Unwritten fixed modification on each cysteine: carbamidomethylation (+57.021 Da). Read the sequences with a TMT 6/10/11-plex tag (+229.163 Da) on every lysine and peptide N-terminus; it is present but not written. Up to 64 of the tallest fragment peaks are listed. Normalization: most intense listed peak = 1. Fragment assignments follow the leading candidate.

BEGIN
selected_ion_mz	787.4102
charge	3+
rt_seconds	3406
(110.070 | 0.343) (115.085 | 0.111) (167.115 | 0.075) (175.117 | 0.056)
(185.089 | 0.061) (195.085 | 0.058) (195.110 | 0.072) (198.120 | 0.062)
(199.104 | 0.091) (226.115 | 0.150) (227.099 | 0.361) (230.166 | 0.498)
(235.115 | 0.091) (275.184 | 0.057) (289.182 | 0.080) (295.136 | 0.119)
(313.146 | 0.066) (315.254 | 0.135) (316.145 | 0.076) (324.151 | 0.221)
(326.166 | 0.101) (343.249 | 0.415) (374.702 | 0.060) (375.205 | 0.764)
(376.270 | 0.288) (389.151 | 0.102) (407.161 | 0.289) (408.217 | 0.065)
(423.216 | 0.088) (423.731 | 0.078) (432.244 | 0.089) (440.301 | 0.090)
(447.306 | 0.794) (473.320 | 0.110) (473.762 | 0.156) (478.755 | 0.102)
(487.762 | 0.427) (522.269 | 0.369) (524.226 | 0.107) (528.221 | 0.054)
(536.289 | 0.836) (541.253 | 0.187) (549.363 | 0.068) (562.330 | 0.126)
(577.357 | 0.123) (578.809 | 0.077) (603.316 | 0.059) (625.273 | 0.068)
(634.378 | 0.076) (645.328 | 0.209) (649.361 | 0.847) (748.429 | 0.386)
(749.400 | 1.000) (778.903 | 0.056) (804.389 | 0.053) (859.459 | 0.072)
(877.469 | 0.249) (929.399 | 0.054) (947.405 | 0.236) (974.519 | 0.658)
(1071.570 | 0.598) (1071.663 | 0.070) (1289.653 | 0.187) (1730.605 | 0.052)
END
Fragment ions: 376.270 = y1; 447.306 = y2; 562.330 = y3; 649.361 = y4; 748.429 = y5; 877.469 = y6; 1071.570 = y8; 536.289 = y8²⁺; 343.249 = b1; 440.301 = b2; 577.357 = b3; 289.182 = b3²⁺; 634.378 = b4; 749.400 = b5; 375.205 = b5²⁺; 423.731 = b6²⁺; 974.519 = b7; 487.762 = b7²⁺; 1289.653 = b10; 645.328 = b10²⁺; 859.459 = y6-H2O; 478.755 = b7-H2O²⁺; 522.269 = b8-H2O²⁺; 578.809 = b9-H2O²⁺; 315.254 = a1; 549.363 = a3; 167.115 = int PP-CO; 195.085 = int HG; 195.110 = int PP; 198.120 = int PQ-CO; 199.104 = int PE-CO; 226.115 = int PQ; 227.099 = int PE; 235.115 = int PH; 295.136 = int PQS-H2O; 313.146 = int PQS; 316.145 = int SLD; 324.151 = int PPE; 326.166 = int LDP; 407.161 = int PHGD; 423.216 = int LDPP; 528.221 = int PEVSN[Deamidated]; 541.253 = int PQSLD; 625.273 = int PPEVSN[Deamidated]; 110.070 = immonium H; 230.166 = intact tag
Top hit: IPHGDPQSLDPPEVSN[Deamidated]AK (secure)
Elemental formula: C98[13C]8H168N24[15N]2O34; Explained intensity: 89%; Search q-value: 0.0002; Taxon: Mus musculus; Observed mass: 2359.209 Da

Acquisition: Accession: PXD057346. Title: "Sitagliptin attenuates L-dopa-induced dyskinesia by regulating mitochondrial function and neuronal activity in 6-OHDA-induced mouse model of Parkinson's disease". Sample: Mus musculus. The peptides come from proteins digested with trypsin. Note that the data were acquired on Orbitrap Exploris 240 with HCD fragmentation.